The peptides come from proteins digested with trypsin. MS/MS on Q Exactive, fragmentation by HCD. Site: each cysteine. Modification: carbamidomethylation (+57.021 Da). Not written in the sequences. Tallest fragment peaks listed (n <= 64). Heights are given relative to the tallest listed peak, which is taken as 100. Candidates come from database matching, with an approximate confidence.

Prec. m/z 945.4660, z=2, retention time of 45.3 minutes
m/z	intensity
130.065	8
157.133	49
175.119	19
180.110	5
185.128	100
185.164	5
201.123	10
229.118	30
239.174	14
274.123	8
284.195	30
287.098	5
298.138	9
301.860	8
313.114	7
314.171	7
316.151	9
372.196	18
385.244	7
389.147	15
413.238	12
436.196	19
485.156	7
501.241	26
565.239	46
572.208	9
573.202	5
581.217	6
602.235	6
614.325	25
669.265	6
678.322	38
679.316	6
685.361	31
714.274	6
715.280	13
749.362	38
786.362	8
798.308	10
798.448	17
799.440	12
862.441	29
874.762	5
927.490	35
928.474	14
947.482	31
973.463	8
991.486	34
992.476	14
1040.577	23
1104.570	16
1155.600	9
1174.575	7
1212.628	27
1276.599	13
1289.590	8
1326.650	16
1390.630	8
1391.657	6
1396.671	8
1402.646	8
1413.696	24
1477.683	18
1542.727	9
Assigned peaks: 157.133 (a2); 175.119 (y1); 185.128 (b2); 201.123 (VE-CO internal); 229.118 (VE internal); 284.195 (b3); 287.098 (NGD internal); 298.138 (VES-H2O internal); 314.171 (ELA internal); 316.151 (VES internal); 372.196 (y3-CH4SO); 385.244 (a4); 413.238 (b4); 436.196 (y3); 501.241 (y4-CH4SO); 565.239 (y4); 614.325 (y5-CH4SO); 678.322 (y5); 685.361 (y6-CH4SO); 749.362 (y6); 786.362 (b8); 798.448 (y7-CH4SO); 862.441 (y7); 927.490 (y8-CH4SO); 991.486 (y8); 1040.577 (y9-CH4SO); 1104.570 (y9); 1155.600 (y10-CH4SO); 1413.696 (y13-CH4SO); 1477.683 (y13); 1542.727 (y14-CH4SO)
Rank 1: ALVESNGDIELAIENM(+15.99)R (99%)
Elemental formula: C78H132N22O30S | Calculated monoisotopic mass: 1888.9200 Da | Mass error: -1.4 ppm | Share of listed intensity explained: 70% | Bonds covered: 11 of 16 | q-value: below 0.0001 | Residues whose order the peaks leave open: A1-L2, S5-D8, N15-M16